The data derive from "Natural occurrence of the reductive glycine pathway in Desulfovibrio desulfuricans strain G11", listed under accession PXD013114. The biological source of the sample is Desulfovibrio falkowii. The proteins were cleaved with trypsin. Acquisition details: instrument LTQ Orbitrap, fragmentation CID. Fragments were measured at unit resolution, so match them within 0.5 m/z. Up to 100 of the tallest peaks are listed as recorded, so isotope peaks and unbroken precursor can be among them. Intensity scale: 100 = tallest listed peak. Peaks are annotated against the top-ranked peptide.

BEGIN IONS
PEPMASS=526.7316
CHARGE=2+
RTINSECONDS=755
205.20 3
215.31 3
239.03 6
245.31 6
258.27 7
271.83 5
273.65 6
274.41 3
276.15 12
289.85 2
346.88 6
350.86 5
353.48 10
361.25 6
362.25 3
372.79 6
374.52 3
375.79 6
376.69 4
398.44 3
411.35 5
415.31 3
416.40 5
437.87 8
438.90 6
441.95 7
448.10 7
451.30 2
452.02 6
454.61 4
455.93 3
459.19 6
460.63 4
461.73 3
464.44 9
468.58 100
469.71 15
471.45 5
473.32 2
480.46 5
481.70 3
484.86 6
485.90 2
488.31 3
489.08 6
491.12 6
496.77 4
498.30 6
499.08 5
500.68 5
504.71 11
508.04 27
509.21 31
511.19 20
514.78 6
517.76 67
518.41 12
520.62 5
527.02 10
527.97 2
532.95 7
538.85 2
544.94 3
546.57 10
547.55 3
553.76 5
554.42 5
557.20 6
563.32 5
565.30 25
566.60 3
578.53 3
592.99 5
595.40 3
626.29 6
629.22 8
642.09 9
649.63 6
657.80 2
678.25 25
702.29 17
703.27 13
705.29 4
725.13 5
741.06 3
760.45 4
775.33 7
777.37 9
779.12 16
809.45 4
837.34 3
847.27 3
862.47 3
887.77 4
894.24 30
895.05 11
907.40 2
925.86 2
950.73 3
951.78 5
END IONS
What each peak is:
m/z 276.15: y2 +EK
m/z 565.30: y4 +C[Propionamide]D
m/z 678.25: y5 +L
m/z 779.12: y6 +T
m/z 894.24: y7 +D
m/z 488.31: b5
m/z 777.37: b7 +C[Propionamide]D
m/z 517.76: p-H2O++
m/z 895.05: y7 iso1
Leading candidate: TGDTLC[Propionamide]DEK
Probability correct: 0.98
Formula: C41H69N11O19S; Calculated mass: 1051.4492 Da; Bond coverage: 5 of 8